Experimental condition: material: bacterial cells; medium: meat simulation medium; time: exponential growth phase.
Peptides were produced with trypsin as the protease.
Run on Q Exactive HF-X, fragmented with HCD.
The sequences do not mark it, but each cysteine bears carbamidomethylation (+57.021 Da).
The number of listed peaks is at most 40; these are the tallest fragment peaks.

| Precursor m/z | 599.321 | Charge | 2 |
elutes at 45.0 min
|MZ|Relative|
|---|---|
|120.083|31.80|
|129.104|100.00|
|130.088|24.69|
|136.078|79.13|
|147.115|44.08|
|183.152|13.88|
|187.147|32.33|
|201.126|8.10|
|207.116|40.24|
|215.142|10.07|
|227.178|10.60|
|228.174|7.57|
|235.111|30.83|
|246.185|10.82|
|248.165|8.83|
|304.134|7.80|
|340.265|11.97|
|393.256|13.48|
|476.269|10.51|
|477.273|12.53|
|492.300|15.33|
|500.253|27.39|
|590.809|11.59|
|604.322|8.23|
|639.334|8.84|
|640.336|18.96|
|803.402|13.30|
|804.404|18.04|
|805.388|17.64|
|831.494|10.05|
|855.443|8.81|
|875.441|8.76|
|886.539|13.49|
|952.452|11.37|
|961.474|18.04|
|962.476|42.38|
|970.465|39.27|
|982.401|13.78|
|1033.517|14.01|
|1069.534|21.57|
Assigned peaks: [(129.104, "y1-H2O+"), (147.115, "y1+"), (970.465, "y8+"), (120.083, "immonium F"), (130.088, "y1-NH3+"), (1069.534, "y9+"), (805.388, "b7+"), (1033.517, "b9-H2O+"), (393.256, "y3+"), (590.809, "precursor-NH3++"), (952.452, "b8+"), (246.185, "y2+"), (855.443, "y7+"), (228.174, "b2+")]
Candidates, best first:
* KVDEAFN(+0.98)FVK (confidence 95%)
Mods: deamidation on N7 | Explained intensity: 42% | Cleavages seen: 6 of 9 | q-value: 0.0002 | Protein: Small ribosomal subunit protein uS2 (rpsB, A0A1D2K665) | Protein positions: 49-58